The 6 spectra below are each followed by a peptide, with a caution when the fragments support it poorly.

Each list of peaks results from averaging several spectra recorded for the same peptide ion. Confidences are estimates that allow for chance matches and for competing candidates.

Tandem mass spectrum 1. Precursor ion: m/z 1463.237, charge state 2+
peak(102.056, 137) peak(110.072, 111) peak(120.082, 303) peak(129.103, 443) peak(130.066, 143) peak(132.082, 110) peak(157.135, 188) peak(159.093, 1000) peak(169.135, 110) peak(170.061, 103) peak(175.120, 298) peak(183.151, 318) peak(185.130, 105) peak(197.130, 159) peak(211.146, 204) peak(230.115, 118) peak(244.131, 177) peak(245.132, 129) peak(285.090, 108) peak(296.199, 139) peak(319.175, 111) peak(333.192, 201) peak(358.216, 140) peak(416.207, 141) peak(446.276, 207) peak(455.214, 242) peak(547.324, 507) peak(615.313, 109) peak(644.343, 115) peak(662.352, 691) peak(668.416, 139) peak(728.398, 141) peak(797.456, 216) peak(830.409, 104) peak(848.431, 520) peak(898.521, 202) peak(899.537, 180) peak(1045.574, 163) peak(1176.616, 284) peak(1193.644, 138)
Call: VVREALETFM(+15.99)KETIDEGLWDTLSAR (70%); or VVREALETFMKETIDEGLW(+15.99)DTLSAR (20%)
Localization is not certain.
Marked peaks under the best match: 102.056 Imm-E; 120.082 Imm-F; 157.135 internal AL-CO; 159.093 Imm-W; 175.120 y1; 185.130 internal AL; 333.192 y3; 446.276 y4; 547.324 y5; 644.343 y6-H2O; 662.352 y6; 668.416 b6; 797.456 b7; 848.431 y7; 1045.574 b9

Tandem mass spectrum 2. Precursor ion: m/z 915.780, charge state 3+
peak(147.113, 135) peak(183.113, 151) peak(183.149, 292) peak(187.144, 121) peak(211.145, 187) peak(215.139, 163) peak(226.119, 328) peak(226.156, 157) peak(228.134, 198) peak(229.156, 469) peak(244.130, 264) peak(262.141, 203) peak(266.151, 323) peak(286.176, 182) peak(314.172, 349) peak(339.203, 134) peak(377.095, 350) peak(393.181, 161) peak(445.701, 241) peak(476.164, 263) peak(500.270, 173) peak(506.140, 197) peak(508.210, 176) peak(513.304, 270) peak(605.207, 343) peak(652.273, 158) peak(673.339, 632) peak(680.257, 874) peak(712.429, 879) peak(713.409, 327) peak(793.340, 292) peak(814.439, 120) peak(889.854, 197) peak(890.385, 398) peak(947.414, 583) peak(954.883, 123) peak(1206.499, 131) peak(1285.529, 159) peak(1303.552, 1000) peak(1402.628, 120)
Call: VSAIAAM(+15.99)KKAGVPCVPGSDGPLGDDMDK (90%)
Marked peaks: 147.113 y1; 183.149 internal PL-CO; 211.145 internal PL; 228.134 internal AGV; 244.130 y2-H2O; 262.141 y2; 393.181 y3; 445.701 y8++; 508.210 y4; 513.304 b6; 652.273 y13++; 680.257 y6; 793.340 y7; 890.385 y8; 947.414 y9; 1206.499 y12; 1285.529 y13-H2O; 1303.552 y13; 1402.628 y14

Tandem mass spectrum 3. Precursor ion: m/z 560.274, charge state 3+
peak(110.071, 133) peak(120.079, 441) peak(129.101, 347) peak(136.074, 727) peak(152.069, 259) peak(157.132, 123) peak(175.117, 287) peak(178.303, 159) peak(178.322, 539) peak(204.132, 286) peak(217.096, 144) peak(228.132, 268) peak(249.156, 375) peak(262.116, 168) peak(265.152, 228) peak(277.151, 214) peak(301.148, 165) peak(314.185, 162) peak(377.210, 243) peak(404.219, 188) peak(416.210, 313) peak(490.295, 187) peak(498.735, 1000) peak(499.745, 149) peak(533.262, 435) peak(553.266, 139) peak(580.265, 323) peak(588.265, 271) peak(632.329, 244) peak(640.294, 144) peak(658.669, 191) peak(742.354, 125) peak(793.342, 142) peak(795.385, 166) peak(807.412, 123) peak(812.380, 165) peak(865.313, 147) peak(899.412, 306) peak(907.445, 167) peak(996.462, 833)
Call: GGIYL(+15.99)YPSTASHPDGK (99%)
Marked peaks: 110.071 Imm-H; 129.101 y1-H2O; 136.074 Imm-Y; 204.132 y2; 228.132 b3; 249.156 internal IY-CO; 277.151 internal IY; 301.148 y3-H2O; 416.210 y4; 498.735 y10++; 553.266 y5; 580.265 y11++; 640.294 y6; 812.380 y8; 899.412 y9; 996.462 y10

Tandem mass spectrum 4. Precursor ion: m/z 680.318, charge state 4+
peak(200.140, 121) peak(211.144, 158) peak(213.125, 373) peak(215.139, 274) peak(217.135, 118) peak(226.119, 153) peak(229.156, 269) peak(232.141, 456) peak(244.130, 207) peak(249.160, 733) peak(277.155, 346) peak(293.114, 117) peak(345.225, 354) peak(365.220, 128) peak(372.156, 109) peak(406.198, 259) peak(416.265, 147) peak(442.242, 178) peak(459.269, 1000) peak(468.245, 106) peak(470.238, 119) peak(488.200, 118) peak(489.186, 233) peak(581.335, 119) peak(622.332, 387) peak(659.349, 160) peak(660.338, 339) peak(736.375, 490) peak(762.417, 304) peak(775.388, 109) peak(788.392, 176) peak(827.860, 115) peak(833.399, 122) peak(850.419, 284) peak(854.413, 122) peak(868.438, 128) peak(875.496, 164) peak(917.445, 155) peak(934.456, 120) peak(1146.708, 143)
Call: LYELC(+305.07)EIAREELTNGGYNIGR (99%)
Marked peaks: 215.139 internal LT; 232.141 y2; 249.160 a2; 277.155 b2; 293.114 internal YE; 345.225 y3; 406.198 b3; 442.242 y4-NH3; 459.269 y4; 622.332 y5; 736.375 y7; 775.388 y14++; 827.860 b11++; 833.399 y8-NH3; 850.419 y8

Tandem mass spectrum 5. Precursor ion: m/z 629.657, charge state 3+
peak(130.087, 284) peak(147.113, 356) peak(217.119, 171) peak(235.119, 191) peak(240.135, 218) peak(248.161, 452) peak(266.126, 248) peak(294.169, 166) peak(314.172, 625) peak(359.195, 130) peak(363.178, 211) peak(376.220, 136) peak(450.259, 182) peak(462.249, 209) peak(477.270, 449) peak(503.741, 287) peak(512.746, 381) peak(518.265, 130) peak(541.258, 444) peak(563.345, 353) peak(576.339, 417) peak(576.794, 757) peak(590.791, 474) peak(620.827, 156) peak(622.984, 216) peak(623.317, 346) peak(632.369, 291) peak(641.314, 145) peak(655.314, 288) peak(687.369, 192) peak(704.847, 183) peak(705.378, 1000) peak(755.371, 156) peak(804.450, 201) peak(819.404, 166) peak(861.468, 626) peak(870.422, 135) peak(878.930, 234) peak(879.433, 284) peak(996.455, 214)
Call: HRGVICEKCGVEVTQTK (99%)
Marked peaks: 130.087 y1-NH3; 147.113 y1; 217.119 b4-NH3++; 248.161 y2; 294.169 b2; 359.195 y3-NH3; 376.220 y3; 450.259 b4; 462.249 b8++; 477.270 y4; 563.345 b5; 576.339 y5; 687.369 y6-H2O; 705.378 y6; 804.450 y7; 861.468 y8

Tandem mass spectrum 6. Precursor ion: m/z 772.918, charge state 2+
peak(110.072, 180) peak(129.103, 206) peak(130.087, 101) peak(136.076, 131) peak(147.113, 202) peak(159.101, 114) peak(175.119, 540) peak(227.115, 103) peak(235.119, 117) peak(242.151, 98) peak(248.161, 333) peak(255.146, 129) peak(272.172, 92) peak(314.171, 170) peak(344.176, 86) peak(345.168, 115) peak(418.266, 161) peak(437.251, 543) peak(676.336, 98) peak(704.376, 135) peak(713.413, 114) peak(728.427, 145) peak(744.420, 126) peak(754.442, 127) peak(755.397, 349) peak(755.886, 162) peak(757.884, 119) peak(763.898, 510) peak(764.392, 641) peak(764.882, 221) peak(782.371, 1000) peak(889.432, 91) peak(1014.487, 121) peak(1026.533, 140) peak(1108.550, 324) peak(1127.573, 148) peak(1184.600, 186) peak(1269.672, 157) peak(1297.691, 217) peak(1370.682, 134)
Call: LQGEERETAIGLTK (90%)
Marked peaks: 129.103 y1-H2O; 130.087 y1-NH3; 147.113 y1; 242.151 b2; 248.161 y2; 418.266 y4; 1014.487 b9; 1127.573 b10; 1184.600 b11; 1269.672 a12; 1297.691 b12

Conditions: Sample from Escherichia coli. Precursors were fragmented using HCD.